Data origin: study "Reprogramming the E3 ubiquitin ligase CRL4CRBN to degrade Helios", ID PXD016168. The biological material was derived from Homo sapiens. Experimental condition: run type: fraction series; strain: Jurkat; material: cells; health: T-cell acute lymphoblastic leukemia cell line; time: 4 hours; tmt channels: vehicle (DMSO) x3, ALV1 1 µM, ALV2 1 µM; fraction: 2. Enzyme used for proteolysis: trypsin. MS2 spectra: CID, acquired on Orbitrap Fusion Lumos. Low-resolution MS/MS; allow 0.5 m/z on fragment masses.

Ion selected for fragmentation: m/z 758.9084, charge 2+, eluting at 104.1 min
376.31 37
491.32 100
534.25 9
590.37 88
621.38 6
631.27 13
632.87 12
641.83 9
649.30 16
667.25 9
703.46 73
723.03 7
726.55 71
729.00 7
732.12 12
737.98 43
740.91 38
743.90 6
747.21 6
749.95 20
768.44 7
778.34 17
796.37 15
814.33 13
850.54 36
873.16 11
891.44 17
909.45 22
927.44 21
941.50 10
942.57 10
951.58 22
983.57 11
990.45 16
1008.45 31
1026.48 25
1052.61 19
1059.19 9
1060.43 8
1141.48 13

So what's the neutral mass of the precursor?
Applying (m/z − 1.00728) × 2 yields 1515.802 Da.

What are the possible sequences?
FSTETTFLVDK(+229.16), near certain, 99%

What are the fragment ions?
ion	m/z
y1	376.31
y2	491.32
y3	590.37
y4	703.46
y5	850.54
y6	951.58
y7	1052.61
y9++	641.83
b6	667.25
b7	814.33
b8	927.44
b9	1026.48
b10	1141.48
y9-H2O++	632.87
b6-H2O	649.30
b7-H2O	796.37
b8-H2O	909.45
b9-H2O	1008.45
p-H2O++	749.95

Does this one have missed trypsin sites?
None.

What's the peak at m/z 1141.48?
The peak at m/z 1141.48 belongs to b10, i.e. the first 10 residues (FSTETTFLVD), charge 1+.

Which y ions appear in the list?
y1, y2, y3, y4, y5, y6, y7 and y9.

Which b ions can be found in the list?
b6, b7, b8, b9 and b10.